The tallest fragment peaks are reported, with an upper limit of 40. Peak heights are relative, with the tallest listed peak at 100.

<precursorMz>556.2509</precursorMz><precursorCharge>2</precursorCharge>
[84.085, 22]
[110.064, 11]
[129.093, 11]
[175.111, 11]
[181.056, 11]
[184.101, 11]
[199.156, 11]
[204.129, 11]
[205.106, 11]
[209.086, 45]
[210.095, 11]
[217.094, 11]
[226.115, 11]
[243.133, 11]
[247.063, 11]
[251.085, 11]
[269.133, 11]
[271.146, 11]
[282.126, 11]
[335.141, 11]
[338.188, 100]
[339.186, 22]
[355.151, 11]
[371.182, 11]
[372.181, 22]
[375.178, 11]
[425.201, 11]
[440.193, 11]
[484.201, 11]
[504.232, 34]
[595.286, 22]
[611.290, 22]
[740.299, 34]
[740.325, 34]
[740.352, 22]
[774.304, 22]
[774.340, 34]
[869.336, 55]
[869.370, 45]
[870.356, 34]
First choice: NKEESADYR
Confidence: 0.99
Mods: none; Matched intensity: 37%; Cleavages seen: 4 of 8; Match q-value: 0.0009; Protein match: Aspartyl/glutamyl-tRNA(Asn/Gln) amidotransferase subunit B (gatB, O25372); Protein positions: 263-271; Taxon: Helicobacter pylori; Precursor neutral mass: 1110.487 Da
What each peak is: 226.12 (b2-NH3), 338.19 (y2), 339.19 (y2 isotope), 355.15 (b3-NH3), 372.18 (b3), 484.20 (b4-NH3), 611.29 (y5), 740.33 (y6), 774.34 (b7), 869.37 (y7)

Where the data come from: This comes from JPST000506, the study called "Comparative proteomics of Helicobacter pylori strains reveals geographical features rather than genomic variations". Experimental condition: organism: Helicobacter pylori. Protein cleavage by trypsin.